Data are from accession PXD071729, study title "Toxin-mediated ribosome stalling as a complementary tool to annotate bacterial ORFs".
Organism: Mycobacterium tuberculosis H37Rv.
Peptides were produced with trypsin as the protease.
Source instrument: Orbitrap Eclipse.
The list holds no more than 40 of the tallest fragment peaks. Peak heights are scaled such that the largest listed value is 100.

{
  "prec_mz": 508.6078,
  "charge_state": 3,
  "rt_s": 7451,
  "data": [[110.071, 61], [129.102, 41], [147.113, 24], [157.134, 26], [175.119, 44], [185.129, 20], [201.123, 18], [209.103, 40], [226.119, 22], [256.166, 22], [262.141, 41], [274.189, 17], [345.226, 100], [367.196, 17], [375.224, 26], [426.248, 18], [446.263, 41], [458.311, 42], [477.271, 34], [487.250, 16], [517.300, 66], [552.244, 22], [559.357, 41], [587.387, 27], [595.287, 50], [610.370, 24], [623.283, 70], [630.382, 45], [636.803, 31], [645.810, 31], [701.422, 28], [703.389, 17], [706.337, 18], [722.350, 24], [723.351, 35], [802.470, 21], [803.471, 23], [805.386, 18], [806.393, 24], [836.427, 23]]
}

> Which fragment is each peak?
y1 +K (147.11); y2 +D (262.14); y3 +L (375.22); y4 +A (446.26); y5 +A (517.30); y6 +L (630.38); y7 +A (701.42); y8 +T (802.47); b2 +AL (185.13); b5 +HDD (552.24); b6 +A (623.28); b7 +V (722.35); y1-18 (129.10); b8-18 (805.39); a2 (157.13); a6 (595.29); internal VT (201.12); internal ALA (256.17); immonium H (110.07)

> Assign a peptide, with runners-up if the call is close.
1) ALHDDAVTALAALDK (0.99)
Probable second peptide in the scan: HAGQDLTLHTDTPSTIAVR, charge 4, m/z 509.02; its peaks: y1 (175.12); b2 (209.10); y2 (274.19); y3 (345.23); y4 (458.31); y5 (559.36); b8 (836.43)